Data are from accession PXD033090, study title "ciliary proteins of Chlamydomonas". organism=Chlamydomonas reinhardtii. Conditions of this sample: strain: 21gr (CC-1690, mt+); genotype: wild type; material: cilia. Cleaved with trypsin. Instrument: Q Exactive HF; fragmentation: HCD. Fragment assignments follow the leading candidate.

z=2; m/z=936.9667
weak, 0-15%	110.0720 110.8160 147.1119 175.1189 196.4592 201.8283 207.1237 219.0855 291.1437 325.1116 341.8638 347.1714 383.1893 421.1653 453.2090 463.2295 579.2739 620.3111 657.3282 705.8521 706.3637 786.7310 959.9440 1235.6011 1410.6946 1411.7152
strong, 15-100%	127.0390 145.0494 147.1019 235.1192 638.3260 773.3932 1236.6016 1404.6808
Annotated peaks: y6+ = 638.3260; b12+ isotope = 1236.6016; internal PH = 235.1192; y1+ = 175.1189; b6+ = 657.3282; y14+ = 1410.6946; b12+ = 1235.6011; internal PH-CO = 207.1237; b4+ = 463.2295; internal PPAPTD = 579.2739; y6-H2O+ = 620.3111; y14++ = 705.8521; imm H = 110.0720
Peptide: DLPHPPPPAPTDPPGPDR, 0.60 or something unlisted, 0.40